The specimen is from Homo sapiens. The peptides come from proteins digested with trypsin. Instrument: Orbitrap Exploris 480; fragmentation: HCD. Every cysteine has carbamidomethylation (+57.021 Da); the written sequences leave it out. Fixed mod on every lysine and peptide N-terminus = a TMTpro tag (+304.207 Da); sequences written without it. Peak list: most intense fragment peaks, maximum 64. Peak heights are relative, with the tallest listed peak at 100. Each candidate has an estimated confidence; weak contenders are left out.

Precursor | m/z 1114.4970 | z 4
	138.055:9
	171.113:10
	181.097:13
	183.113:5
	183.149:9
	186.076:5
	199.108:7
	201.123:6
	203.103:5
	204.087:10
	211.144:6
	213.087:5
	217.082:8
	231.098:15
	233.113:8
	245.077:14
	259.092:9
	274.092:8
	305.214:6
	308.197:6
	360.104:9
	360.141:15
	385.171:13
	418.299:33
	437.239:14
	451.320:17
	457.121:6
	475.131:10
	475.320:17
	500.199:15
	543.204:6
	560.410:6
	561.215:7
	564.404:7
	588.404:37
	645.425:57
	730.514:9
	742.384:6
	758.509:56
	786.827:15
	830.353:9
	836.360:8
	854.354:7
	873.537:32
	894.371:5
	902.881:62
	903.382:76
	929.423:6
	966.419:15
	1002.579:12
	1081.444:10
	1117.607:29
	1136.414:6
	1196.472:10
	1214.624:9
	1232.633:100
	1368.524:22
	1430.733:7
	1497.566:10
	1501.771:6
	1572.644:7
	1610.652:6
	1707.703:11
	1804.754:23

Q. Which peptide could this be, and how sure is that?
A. LGLGIDEDDPTADDTSAAVTEEMPPLEGDDDTSRMEEVD
Confidence: confident, 99%
Next best: none in contention

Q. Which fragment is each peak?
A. {"171.113": "GL internal", "181.097": "PT-H2O internal", "183.113": "VT-H2O internal", "183.149": "PL-CO internal", "199.108": "PT internal", "201.123": "VT internal", "203.103": "TE-CO internal", "211.144": "PL internal", "213.087": "DP internal", "217.082": "DT internal", "231.098": "TE internal", "233.113": "y(2)", "245.077": "DE internal", "259.092": "EE internal", "305.214": "cleaved tag", "308.197": "PPL internal", "360.104": "DED internal", "360.141": "TEE internal", "385.171": "DPTA internal", "418.299": "b(1)", "437.239": "PPLE internal", "475.131": "DEDD internal", "475.320": "b(2)", "500.199": "PTADD internal", "560.410": "a(3)", "588.404": "b(3)", "645.425": "b(4)", "730.514": "a(5)", "758.509": "b(5)", "854.354": "y(15)²⁺", "873.537": "b(6)", "894.371": "y(16)-NH3²⁺", "902.881": "y(16)²⁺", "903.382": "y(16)²⁺ 13C", "966.419": "y(8)", "1002.579": "b(7)", "1081.444": "y(9)", "1117.607": "b(8)", "1196.472": "y(10)", "1214.624": "b(9)-H2O", "1232.633": "b(9)", "1368.524": "y(12)", "1430.733": "b(11)", "1497.566": "y(13)", "1501.771": "b(12)", "1610.652": "y(14)", "1707.703": "y(15)", "1804.754": "y(16)"}